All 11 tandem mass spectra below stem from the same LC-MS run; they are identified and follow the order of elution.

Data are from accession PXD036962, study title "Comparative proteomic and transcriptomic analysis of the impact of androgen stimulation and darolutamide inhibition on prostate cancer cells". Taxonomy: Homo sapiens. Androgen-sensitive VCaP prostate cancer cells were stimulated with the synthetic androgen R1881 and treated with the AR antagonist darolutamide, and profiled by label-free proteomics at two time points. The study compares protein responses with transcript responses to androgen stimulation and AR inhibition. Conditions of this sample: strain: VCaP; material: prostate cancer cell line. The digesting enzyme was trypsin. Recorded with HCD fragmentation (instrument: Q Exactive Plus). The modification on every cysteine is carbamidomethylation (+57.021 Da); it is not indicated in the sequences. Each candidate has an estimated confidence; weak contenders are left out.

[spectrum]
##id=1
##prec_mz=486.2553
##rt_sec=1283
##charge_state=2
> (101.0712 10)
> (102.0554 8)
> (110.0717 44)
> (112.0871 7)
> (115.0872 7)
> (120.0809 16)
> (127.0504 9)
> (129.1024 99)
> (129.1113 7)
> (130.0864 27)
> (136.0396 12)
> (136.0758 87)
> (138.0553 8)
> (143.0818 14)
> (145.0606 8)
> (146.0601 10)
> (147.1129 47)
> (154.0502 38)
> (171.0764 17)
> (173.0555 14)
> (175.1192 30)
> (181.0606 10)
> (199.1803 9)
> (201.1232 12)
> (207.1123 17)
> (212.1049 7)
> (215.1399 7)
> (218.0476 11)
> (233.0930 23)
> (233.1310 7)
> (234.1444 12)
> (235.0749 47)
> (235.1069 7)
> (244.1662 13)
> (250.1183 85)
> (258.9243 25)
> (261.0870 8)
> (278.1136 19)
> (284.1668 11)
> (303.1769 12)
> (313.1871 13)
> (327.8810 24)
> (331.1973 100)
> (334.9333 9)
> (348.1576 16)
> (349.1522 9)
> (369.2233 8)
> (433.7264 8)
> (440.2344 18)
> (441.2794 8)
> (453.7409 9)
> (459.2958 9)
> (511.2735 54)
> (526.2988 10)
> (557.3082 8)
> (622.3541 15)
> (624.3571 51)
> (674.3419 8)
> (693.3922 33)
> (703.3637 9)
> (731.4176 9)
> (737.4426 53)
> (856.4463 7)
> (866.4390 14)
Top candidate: SM[Oxidation]LIAHQR
ID confidence: 90%
Other contenders: none in contention
Calculated mass: 970.5018 Da | Protein match: Zinc finger protein 615 (ZNF615, Q8N8J6) | Location: 581-588 | Organism: Homo sapiens | Residues the ladder does not order: S1-M2
Peak labels: 101.0712: immonium Q, 110.0717: immonium H, 112.0871: immonium R-NH3, 171.0764: b2-CH4SO, 175.1192: y1, 235.0749: b2, 303.1769: y2, 348.1576: b3, 369.2233: y6++, 440.2344: y3, 511.2735: y4, 624.3571: y5, 737.4426: y6
Likely co-fragmented peptide: NYAYKPSK (2+), giving 147.1129: y1, 234.1444: y2, 278.1136: b2, 331.1973: y3, 349.1522: b3, 459.2958: y4, 622.3541: y5, 693.3922: y6

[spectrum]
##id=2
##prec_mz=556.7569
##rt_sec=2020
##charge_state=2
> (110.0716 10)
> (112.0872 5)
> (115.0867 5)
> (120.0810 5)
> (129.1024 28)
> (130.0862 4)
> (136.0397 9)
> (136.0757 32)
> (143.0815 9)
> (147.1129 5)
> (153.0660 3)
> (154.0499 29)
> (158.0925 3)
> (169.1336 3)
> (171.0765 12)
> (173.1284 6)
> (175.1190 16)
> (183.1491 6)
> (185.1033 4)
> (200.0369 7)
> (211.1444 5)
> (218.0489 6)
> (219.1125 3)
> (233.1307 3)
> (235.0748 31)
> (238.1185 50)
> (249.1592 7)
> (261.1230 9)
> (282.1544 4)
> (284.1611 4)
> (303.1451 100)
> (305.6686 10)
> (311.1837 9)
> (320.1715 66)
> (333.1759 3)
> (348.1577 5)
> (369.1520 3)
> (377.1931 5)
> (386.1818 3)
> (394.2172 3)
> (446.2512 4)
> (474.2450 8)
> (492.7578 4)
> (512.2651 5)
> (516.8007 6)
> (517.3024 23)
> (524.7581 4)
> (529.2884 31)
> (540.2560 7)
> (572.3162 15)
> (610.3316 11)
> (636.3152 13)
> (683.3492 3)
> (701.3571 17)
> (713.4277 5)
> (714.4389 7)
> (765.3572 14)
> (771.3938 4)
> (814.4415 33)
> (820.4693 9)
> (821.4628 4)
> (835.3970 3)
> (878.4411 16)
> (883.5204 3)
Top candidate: SM[Oxidation]LESM[Oxidation]LNR
ID confidence: 90%
Other contenders: none in contention
Calculated mass: 1111.5002 Da | Protein match: Zinc finger MYM-type protein 3 (ZMYM3, Q14202) | Location: 1342-1350 | Organism: Homo sapiens | Residues the ladder does not order: S1-M2, S5-N8
Peak labels: 112.0872: immonium R-NH3, 158.0925: y1-NH3, 171.0765: b2-CH4SO, 175.1190: y1, 235.0748: b2, 284.1611: b3-CH4SO, 348.1577: b3, 524.7581: parent-CH4SO++, 572.3162: y5-CH4SO, 636.3152: y5, 701.3571: y6-CH4SO, 765.3572: y6, 814.4415: y7-CH4SO, 878.4411: y7

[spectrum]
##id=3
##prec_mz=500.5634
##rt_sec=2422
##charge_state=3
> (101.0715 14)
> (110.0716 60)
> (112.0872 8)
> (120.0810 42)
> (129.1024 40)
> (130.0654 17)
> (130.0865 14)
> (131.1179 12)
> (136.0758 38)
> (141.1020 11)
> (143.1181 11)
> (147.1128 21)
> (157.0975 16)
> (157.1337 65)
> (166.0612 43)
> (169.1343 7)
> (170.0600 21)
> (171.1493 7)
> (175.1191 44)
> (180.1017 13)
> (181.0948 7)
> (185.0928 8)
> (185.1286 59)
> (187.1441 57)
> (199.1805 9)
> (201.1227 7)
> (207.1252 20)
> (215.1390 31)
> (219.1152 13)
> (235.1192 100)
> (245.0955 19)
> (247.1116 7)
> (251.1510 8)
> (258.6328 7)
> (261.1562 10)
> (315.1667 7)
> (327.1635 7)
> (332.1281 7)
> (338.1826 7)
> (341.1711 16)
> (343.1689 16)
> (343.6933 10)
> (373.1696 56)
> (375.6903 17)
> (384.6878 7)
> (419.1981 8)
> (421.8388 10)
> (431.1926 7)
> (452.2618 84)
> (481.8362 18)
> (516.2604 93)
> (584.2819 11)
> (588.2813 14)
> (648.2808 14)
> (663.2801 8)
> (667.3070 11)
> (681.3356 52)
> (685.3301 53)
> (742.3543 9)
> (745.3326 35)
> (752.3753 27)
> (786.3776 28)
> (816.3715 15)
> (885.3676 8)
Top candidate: SPM[Oxidation]VGFDPHPPM[Oxidation]R
ID confidence: 99%
Other contenders: none in contention
Calculated mass: 1498.6697 Da | Residues the ladder does not order: S1-P2, G5-D7, P10-M12
Peak labels: 110.0716: immonium H, 112.0872: immonium R-NH3, 120.0810: immonium F, 157.0975: a2, 175.1191: y1, 185.0928: b2, 258.6328: y4++, 327.1635: y5++, 332.1281: b3, 343.6933: y6-CH4SO++, 375.6903: y6++, 431.1926: b4, 452.2618: y4-CH4SO, 516.2604: y4, 663.2801: int PM[Oxidation]VGFD

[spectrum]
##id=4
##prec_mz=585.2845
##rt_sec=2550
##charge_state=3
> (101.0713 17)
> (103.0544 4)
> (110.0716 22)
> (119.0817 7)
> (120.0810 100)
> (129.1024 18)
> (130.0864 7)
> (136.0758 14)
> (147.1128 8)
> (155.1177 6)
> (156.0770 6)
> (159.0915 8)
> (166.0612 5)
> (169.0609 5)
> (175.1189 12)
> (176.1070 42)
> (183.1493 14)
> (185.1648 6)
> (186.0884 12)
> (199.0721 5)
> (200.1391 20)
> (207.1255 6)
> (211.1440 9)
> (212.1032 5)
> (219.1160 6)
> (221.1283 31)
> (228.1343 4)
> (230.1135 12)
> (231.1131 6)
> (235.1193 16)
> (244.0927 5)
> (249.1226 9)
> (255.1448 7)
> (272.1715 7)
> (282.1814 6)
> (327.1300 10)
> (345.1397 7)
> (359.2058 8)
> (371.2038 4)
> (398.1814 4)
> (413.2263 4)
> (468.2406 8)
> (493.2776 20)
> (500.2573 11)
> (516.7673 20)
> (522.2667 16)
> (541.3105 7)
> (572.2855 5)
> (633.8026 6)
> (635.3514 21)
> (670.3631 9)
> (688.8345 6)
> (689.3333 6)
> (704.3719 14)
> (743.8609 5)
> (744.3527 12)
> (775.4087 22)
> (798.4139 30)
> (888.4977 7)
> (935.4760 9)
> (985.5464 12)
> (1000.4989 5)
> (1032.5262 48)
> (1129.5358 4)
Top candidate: NIIM[Oxidation]HEGSWGISHTR
ID confidence: 90%
Other contenders: none in contention
Calculated mass: 1752.8366 Da | Protein match: GPI ethanolamine phosphate transferase 1 (PIGN, O95427) | Location: 75-89 | Organism: Homo sapiens | Residues the ladder does not order: N1-I2, I3-M4, G7-W9, G10-I11, H13-T14
Peak labels: 110.0716: immonium H, 159.0915: immonium W, 175.1189: y1, 200.1391: a2, 228.1343: b2, 413.2263: y3, 500.2573: y4, 633.8026: y11++, 670.3631: y6, 1000.4989: y9, 1129.5358: y10
Likely co-fragmented peptide: FTQDTQPHYIYSPR (3+), giving 249.1226: b2, 272.1715: y2, 359.2058: y3, 522.2667: y4, 635.3514: y5, 798.4139: y6, 935.4760: y7, 1032.5262: y8

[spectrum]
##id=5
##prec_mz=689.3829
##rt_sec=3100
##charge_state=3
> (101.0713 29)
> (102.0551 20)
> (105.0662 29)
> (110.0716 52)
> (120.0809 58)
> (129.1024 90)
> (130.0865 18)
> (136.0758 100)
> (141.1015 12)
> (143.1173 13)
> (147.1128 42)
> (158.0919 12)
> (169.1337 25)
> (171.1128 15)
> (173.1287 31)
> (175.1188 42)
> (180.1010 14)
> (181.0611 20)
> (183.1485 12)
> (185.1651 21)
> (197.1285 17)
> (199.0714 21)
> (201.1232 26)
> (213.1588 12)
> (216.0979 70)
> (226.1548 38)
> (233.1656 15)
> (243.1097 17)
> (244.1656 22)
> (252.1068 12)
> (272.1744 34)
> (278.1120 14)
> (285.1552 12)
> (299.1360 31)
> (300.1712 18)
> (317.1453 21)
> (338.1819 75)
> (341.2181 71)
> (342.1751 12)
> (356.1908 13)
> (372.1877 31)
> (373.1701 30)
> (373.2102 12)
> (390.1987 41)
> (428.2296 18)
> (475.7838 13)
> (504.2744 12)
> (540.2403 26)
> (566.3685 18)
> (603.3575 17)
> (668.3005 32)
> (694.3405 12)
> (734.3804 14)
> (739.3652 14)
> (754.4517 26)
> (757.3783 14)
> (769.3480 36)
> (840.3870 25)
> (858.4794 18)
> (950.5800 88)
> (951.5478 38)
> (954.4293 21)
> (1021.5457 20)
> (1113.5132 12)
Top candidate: SQTVQNVVLM[Oxidation]PVSTPKPPK
ID confidence: 99%
Other contenders: none in contention
Calculated mass: 2065.1242 Da | Protein match: Glucocorticoid modulatory element-binding protein 1 (GMEB1, Q9Y692) | Location: 360-378 | Organism: Homo sapiens | Residues the ladder does not order: S1-Q2, V4-V7, V8-M10, P11-V12, S13-T14, P15-K16
Peak labels: 101.0713: immonium Q, 129.1024: y1-H2O, 130.0865: y1-NH3, 147.1128: y1, 171.1128: y3++, 199.0714: b2-NH3, 216.0979: b2, 226.1548: y2-H2O, 244.1656: y2, 299.1360: b3-H2O, 317.1453: b3, 341.2181: y3, 342.1751: int VQN, 475.7838: y9++, 566.3685: y5, 754.4517: y7, 757.3783: b7

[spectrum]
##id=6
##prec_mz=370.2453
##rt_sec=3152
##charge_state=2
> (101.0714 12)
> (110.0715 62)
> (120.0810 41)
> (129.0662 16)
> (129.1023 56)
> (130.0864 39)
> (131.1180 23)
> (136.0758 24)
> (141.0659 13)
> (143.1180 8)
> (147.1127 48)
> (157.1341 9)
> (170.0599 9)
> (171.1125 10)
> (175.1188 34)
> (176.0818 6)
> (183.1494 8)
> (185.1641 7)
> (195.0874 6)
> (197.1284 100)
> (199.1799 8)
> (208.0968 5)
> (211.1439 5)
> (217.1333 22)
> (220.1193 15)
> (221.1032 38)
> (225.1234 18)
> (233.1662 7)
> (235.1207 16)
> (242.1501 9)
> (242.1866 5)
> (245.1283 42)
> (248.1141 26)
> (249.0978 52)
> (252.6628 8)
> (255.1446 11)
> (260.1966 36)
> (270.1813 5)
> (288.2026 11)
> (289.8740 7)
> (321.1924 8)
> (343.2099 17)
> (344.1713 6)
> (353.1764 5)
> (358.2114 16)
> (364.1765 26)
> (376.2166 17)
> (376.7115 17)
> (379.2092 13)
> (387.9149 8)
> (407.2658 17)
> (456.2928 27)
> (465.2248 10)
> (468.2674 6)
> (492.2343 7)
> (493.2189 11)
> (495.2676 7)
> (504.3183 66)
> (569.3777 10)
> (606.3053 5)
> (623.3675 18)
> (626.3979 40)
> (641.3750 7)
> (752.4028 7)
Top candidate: LGLLAPR
ID confidence: 90%
Other contenders: none in contention
Calculated mass: 738.4752 Da | Protein match: GAS2-like protein 1 (GAS2L1, Q99501) | Location: 150-156 | Organism: Homo sapiens | Residues the ladder does not order: A5-P6
Peak labels: 143.1180: a2, 171.1125: b2, 175.1188: y1, 255.1446: y2-NH3, 343.2099: y3, 456.2928: y4, 569.3777: y5, 626.3979: y6

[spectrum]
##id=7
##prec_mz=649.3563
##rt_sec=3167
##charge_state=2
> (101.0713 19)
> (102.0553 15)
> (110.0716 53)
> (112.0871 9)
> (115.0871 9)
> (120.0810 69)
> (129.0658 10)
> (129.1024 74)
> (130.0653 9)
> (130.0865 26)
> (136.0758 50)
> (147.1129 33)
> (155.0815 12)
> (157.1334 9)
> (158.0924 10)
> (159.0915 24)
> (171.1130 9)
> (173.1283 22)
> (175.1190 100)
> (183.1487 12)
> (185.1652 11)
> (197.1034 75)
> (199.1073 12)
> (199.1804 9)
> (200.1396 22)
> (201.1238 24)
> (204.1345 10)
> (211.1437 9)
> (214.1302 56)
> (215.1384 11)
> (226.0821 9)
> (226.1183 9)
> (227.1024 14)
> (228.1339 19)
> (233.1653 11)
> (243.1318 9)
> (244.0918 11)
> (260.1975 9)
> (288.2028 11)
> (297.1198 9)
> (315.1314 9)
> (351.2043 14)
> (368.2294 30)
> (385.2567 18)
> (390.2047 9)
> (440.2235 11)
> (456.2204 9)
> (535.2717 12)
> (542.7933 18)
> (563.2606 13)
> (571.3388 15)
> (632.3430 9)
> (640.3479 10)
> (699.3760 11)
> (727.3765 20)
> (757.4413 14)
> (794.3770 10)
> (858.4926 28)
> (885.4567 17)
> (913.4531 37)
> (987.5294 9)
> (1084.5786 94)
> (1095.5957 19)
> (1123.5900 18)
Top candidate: GRPETSVWPLR
ID confidence: 99%
Other contenders: none in contention
Calculated mass: 1296.6939 Da | Protein match: Zinc finger and BTB domain-containing protein 10 (ZBTB10, Q96DT7) | Location: 141-151 | Organism: Homo sapiens | Residues the ladder does not order: G1-R2, S6-V7
Peak labels: 102.0553: immonium E, 112.0871: immonium R-NH3, 158.0924: y1-NH3, 159.0915: immonium W, 175.1190: y1, 183.1487: int PL-CO, 197.1034: b2-NH3, 199.1073: int PE-CO, 211.1437: int PL, 214.1302: b2, 227.1024: int PE, 288.2028: y2, 368.2294: y3-NH3, 385.2567: y3, 440.2235: b4, 542.7933: y9++, 571.3388: y4, 640.3479: parent-H2O++, 699.3760: a7, 727.3765: b7, 757.4413: y6, 858.4926: y7, 885.4567: a8, 913.4531: b8, 987.5294: y8, 1084.5786: y9, 1095.5957: a10, 1123.5900: b10

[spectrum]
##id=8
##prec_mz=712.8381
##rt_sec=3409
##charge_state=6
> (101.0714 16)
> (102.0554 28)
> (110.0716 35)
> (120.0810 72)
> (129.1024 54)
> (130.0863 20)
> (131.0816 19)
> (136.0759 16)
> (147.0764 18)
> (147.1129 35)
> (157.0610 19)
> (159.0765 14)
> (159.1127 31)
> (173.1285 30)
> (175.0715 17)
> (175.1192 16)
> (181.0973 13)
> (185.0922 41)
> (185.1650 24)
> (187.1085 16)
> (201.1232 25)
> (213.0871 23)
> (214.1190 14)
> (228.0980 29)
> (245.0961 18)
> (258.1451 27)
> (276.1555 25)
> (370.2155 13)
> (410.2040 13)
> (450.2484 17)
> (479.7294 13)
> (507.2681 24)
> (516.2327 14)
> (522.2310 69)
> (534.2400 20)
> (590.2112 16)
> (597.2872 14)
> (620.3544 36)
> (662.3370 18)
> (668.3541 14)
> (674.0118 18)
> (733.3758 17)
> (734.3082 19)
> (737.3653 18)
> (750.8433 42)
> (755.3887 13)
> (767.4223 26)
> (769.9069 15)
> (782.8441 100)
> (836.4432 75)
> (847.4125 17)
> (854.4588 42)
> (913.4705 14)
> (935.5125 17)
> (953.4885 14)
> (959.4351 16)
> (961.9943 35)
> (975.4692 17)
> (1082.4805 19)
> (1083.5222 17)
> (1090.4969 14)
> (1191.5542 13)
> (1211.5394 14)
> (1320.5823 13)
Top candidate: VNVHGIFSVSSASLVEVHKSEENEEPM[Oxidation]ETDQNAKEEEK
ID confidence: 90%
Other contenders: none in contention
Calculated mass: 4270.9812 Da | Protein match: Heat shock 70 kDa protein 4 (HSPA4, P34932) | Location: 484-521 | Organism: Homo sapiens | Residues the ladder does not order: V1-N2, V3-H4, V9-E25
Peak labels: 101.0714: immonium Q, 102.0554: immonium E, 110.0716: immonium H, 120.0810: immonium F, 129.1024: y1-H2O, 130.0863: y1-NH3, 131.0816: int SA-CO, 147.0764: int SS-CO, 147.1129: y1, 157.0610: int SS-H2O, 159.0765: int SA, 159.1127: int SV-CO, 173.1285: int SL-CO, 175.0715: int SS, 187.1085: int SV, 201.1232: int SL, 214.1190: b2, 245.0961: int PM[Oxidation], 258.1451: y2-H2O, 276.1555: y2, 450.2484: b4, 479.7294: y8-NH3++, 507.2681: b5, 516.2327: y4-H2O, 522.2310: y13+++, 534.2400: y4, 590.2112: int PM[Oxidation]ETD, 620.3544: b6, 662.3370: y5, 733.3758: y6, 734.3082: y12++, 750.8433: y13-CH4SO++, 767.4223: b7, 782.8441: y13++, 836.4432: b8-H2O, 847.4125: y7, 854.4588: b8, 935.5125: b9-H2O, 975.4692: y8, 1090.4969: y9, 1191.5542: y10, 1320.5823: y11

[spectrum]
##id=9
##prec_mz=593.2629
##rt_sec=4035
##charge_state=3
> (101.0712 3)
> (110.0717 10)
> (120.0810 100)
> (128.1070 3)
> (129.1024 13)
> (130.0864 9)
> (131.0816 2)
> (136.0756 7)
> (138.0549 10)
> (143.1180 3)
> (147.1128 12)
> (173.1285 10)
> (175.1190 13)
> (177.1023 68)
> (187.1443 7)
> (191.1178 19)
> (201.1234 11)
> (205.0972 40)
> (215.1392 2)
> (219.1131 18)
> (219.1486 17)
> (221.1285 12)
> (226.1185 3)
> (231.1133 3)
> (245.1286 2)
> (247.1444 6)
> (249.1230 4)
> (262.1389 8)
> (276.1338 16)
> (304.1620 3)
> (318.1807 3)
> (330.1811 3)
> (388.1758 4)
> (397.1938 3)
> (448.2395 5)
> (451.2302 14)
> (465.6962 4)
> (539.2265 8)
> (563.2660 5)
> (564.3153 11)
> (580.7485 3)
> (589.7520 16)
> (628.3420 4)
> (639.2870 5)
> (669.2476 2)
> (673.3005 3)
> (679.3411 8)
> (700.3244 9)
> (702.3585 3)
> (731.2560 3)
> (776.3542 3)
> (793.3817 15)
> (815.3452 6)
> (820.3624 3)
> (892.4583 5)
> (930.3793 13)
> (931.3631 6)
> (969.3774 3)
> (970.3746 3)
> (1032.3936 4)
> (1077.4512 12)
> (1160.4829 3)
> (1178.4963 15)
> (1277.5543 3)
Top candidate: FDIEM[Oxidation]SM[Oxidation]RGDIFER
ID confidence: 90%
Other contenders: none in contention
Calculated mass: 1776.7811 Da | Protein match: Neurolysin, mitochondrial (NLN, Q9BYT8) | Location: 132-145 | Organism: Homo sapiens | Residues the ladder does not order: F1-M7, R8-G9
Peak labels: 120.0810: immonium F, 175.1190: y1, 226.1185: y3++, 304.1620: y2, 451.2302: y3, 564.3153: y4, 679.3411: y5, 892.4583: y7

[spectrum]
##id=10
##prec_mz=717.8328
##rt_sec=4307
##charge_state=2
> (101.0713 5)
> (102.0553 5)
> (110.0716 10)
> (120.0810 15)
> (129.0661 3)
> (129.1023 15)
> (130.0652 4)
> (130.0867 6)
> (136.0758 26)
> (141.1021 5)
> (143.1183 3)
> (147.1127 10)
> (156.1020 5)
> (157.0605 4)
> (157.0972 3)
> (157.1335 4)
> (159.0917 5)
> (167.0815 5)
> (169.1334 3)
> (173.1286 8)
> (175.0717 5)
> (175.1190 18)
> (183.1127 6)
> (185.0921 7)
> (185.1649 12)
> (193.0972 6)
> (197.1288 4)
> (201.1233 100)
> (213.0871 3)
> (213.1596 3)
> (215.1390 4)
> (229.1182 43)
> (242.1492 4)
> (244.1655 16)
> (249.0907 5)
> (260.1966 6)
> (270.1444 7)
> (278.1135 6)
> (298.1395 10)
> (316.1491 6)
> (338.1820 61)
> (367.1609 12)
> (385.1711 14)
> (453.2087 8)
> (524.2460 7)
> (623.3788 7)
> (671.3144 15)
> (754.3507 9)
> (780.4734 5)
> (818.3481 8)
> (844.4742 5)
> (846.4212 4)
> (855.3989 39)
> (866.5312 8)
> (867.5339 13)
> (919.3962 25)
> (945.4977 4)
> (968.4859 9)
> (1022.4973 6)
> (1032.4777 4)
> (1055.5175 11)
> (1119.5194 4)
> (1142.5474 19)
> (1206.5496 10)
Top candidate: DISSITM[Oxidation]FADYR
ID confidence: 99%
Other contenders: none in contention
Calculated mass: 1433.6497 Da | Protein match: Queuosine 5'-phosphate N-glycosylase/hydrolase (QNG1, Q5T6V5) | Location: 230-241 | Organism: Homo sapiens | Residues the ladder does not order: D1-I2
Peak labels: 120.0810: immonium F, 136.0758: immonium Y, 157.0605: int SS-H2O, 175.0717: int SS, 175.1190: y1, 197.1288: int IT-H2O, 201.1233: a2, 215.1390: int IT, 229.1182: b2, 249.0907: int TM[Oxidation], 298.1395: b3-H2O, 316.1491: b3, 338.1820: y2, 385.1711: b4-H2O, 453.2087: y3, 524.2460: y4, 671.3144: y5, 754.3507: y6-CH4SO, 818.3481: y6, 855.3989: y7-CH4SO, 919.3962: y7, 968.4859: y8-CH4SO, 1032.4777: y8, 1055.5175: y9-CH4SO, 1119.5194: y9, 1142.5474: y10-CH4SO, 1206.5496: y10

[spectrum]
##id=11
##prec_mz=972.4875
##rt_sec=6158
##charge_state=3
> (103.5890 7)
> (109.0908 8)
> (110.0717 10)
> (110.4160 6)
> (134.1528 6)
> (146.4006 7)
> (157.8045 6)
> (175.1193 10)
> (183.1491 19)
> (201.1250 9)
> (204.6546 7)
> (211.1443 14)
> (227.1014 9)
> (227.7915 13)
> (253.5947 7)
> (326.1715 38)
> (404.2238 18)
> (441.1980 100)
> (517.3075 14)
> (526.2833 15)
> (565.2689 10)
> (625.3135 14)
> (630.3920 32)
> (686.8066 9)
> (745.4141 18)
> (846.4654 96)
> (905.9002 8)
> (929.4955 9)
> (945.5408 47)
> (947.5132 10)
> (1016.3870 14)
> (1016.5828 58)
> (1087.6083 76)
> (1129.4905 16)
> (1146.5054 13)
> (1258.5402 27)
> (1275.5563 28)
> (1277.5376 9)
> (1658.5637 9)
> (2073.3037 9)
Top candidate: QGSLYHEM[Oxidation]AIEPLDDIAAVTDILTQR
ID confidence: 90%
Other contenders: none in contention
Calculated mass: 2914.4382 Da | Protein match: Rhotekin (RTKN, Q9BST9) | Location: 446-471 | Organism: Homo sapiens | Residues the ladder does not order: Q1-I10, L13-I16, T24-Q25
Peak labels: 110.0717: immonium H, 175.1193: y1, 183.1491: int PL-CO, 211.1443: int PL, 227.1014: int EP, 326.1715: int PLD, 404.2238: y3, 441.1980: int PLDD, 517.3075: y4, 625.3135: int PLDDIA, 630.3920: y5, 686.8066: b12++, 745.4141: y6, 846.4654: y7, 945.5408: y8, 1016.5828: y9, 1087.6083: y10, 1129.4905: b10-NH3, 1146.5054: b10, 1258.5402: b11-NH3, 1275.5563: b11